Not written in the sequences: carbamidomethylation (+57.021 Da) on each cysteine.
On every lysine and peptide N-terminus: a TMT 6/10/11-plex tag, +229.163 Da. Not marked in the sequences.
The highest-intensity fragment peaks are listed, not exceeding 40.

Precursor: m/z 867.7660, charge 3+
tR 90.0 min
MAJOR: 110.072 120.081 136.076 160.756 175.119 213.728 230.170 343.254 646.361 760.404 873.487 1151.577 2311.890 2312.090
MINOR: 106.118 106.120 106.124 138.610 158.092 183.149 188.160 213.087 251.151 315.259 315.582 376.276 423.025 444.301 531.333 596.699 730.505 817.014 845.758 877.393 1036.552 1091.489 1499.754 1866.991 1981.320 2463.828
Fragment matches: 120.081 [F immonium], 136.076 [Y immonium], 158.092 [y1-NH3], 175.119 [y1], 230.170 [whole tag], 444.301 [b2], 531.333 [b3], 646.361 [b4], 760.404 [b5], 873.487 [b6], 877.393 [y7], 1036.552 [b7], 1091.489 [y9], 1151.577 [b8]
Proposed sequence: TLSDNLYDFVIVDCNNNSLR
P(correct): 98%
Runners-up: none in contention
Modifications: only the fixed ones
Formula: C109[13C]4H178N29[15N]O38S
Monoisotopic mass: 2600.2744 Da
Error: +0.7 ppm
Backbone bonds with an ion: 10 of 19
Precursor neutral mass: 2600.276 Da

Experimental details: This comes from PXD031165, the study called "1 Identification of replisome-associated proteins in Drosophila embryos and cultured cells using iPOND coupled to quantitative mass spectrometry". The material is from Drosophila melanogaster. Sample conditions: material: whole embryos; time: 3-5 h after egg laying (post-MZT); extract: iPOND streptavidin pull-down of EdU-labelled nascent chromatin; multiplexed conditions: EdU pulse and thymidine chase replicates. Digestion of the proteins employed trypsin. Fragmentation | HCD.